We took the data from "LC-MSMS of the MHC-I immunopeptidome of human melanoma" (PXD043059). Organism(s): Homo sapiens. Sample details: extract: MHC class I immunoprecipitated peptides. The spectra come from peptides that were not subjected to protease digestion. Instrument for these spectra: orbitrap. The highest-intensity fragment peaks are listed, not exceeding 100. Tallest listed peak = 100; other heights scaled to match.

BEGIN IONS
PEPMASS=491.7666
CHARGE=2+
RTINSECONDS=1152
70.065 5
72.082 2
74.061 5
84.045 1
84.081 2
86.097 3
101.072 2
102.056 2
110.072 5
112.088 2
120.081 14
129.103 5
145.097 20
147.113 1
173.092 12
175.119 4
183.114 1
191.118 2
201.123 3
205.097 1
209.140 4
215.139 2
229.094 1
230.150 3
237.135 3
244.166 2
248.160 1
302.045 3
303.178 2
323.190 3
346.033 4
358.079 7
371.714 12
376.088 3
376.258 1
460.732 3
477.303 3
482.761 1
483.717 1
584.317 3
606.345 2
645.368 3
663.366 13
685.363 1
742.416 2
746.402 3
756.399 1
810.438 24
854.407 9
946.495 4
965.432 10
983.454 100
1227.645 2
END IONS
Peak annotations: 147.113 y1 +K; 248.160 y2 +T; 376.258 y3 +K; 477.303 y4 +T; 606.345 y5 +E; 663.366 y6 +G; 810.438 y7 +F; 173.092 b2 +TA; 129.103 y1-18; 230.150 y2-18; 74.061 a1; 145.097 a2; 482.761 p-18^2; 84.045 Imm-E-18; 84.081 Imm-K-17; 102.056 Imm-E; 120.081 Imm-F
ID: TAFGETKTK
Probability: 0.99
Also possible: n/a
PTMs: none | Precursor mass error: +5.6 ppm | Bonds covered: 7 of 8 | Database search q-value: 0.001 | Protein: 5-azacytidine-induced protein 2 (AZI2, Q9H6S1) | Position in protein: 360-368 | Measured neutral mass: 981.519 Da